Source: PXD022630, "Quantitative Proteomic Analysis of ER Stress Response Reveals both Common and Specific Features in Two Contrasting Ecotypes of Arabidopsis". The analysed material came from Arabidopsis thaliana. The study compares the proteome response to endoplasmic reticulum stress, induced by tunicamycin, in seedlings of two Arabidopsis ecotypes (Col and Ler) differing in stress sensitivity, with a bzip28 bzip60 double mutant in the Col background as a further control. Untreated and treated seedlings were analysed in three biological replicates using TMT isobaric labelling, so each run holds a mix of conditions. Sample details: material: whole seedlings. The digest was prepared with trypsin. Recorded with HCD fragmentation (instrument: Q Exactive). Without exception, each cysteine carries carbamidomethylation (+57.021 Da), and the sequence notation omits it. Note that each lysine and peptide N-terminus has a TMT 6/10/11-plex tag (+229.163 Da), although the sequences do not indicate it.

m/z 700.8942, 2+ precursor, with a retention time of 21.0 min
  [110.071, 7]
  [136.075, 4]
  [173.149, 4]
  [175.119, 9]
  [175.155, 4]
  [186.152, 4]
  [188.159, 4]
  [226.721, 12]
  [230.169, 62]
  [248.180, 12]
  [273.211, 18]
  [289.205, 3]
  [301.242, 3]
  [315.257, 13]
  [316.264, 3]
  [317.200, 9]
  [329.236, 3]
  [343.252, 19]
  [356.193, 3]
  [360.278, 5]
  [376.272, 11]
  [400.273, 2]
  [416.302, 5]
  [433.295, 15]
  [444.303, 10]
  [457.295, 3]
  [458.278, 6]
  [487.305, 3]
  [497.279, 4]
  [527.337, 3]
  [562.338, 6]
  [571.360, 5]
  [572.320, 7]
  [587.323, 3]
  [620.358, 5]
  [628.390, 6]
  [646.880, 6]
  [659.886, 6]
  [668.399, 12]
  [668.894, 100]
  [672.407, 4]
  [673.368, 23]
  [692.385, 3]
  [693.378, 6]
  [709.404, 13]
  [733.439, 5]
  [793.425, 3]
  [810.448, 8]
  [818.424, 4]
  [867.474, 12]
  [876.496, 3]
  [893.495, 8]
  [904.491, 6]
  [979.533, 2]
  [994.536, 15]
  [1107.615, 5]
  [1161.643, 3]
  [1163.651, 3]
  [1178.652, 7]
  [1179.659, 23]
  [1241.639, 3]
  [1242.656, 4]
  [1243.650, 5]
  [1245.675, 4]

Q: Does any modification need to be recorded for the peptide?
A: Yes, the peptide has oxidation on M3.

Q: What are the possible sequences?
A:
1. LTM(ox)TFEGK, probability 99%

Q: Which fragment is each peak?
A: y1 +K (376.272); y2 +G (433.295); y3 +E (562.338); y4 +F (709.404); y5 +T (810.448); b1 +L (343.252); b2 +T (444.303); b4 +M(ox)T (692.385); y5-17 (793.425); y6-64 (893.495); y7-64 (994.536); b3-64 (527.337); b4-64 (628.390); b6-64 (904.491); a1 (315.257); a2 (416.302); parent-64^2+ (668.894); tag ion (230.169); a1 isotope (316.264)

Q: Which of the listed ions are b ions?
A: b1, b2 and b4.

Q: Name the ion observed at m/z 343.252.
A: The peak at m/z 343.252 is b1: the first residue (L), charge 1+.

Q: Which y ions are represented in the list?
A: y1, y2, y3, y4 and y5.